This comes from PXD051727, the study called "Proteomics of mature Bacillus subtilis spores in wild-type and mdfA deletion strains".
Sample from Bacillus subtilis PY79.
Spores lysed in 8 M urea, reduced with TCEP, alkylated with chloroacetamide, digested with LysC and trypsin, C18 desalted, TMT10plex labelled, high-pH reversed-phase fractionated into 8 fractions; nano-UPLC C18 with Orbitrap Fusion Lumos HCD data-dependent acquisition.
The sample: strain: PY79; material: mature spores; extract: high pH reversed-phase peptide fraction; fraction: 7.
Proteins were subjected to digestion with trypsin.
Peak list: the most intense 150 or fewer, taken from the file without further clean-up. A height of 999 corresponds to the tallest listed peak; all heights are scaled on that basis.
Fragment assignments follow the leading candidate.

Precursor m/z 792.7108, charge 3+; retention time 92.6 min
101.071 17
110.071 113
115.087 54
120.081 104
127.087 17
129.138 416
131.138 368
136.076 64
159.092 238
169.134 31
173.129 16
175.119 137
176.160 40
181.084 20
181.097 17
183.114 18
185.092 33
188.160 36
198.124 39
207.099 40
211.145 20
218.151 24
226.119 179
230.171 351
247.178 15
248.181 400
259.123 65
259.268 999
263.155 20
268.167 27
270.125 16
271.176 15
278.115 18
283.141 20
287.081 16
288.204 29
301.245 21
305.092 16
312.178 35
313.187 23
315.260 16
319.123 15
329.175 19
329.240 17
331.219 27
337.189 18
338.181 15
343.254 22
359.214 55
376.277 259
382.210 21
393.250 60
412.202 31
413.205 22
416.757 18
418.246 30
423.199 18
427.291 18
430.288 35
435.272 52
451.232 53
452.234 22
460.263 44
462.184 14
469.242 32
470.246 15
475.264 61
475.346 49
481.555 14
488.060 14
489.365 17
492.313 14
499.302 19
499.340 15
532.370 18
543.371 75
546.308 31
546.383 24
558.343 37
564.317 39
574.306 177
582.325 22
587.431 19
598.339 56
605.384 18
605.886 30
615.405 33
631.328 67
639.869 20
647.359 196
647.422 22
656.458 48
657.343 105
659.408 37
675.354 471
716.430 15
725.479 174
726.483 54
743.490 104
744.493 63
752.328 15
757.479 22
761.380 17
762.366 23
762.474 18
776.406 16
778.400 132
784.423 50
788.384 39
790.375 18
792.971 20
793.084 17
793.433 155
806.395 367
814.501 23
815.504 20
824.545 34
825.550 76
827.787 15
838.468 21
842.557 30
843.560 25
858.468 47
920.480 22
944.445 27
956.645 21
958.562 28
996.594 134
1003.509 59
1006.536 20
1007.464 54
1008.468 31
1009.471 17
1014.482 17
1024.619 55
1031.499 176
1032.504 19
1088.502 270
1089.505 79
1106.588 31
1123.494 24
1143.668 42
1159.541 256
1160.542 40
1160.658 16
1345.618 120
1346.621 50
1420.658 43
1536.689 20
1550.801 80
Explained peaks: {"175.119": "y1", "288.204": "y2", "435.272": "y3", "598.339": "y4", "784.423": "y5", "944.445": "y6", "1088.502": "y8", "1159.541": "y9", "1345.618": "y10", "359.214": "b1", "460.263": "b2", "574.306": "b3", "675.354": "b4", "806.395": "b5", "1031.499": "b7", "271.176": "y2-NH3", "418.246": "y3-NH3", "657.343": "b4-H2O", "788.384": "b5-H2O", "1014.482": "b7-NH3", "331.219": "a1", "546.308": "a3", "647.359": "a4", "778.400": "a5", "1003.509": "a7", "287.081": "int. GSC[+57.0215]-H2O", "305.092": "int. GSC[+57.0215]", "412.202": "int. PQW", "101.071": "imm Q", "120.081": "imm F", "136.076": "imm Y", "159.092": "imm W", "230.171": "tag ion", "129.138": "reporter", "131.138": "reporter", "1032.504": "b7 M+1", "1089.505": "y8 M+1", "1160.542": "y9 M+1", "1346.621": "y10 M+1"}
Best match: [+229.1629]-ETNTMPQWAGSC[+57.0215]WYFLR
P(correct): 99%
PTMs: a TMT 6/10/11-plex tag on the N-terminus and carbamidomethylation on C12 | Monoisotopic mass: 2375.1030 Da | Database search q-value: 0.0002 | From protein: Leucine--tRNA ligase (leuS, P36430) | Position in protein: 486-502 | Protein's organism: Bacillus subtilis | Precursor neutral mass: 2375.111 Da | Order not fixed by the main ion series: P6-Q7, G10-S11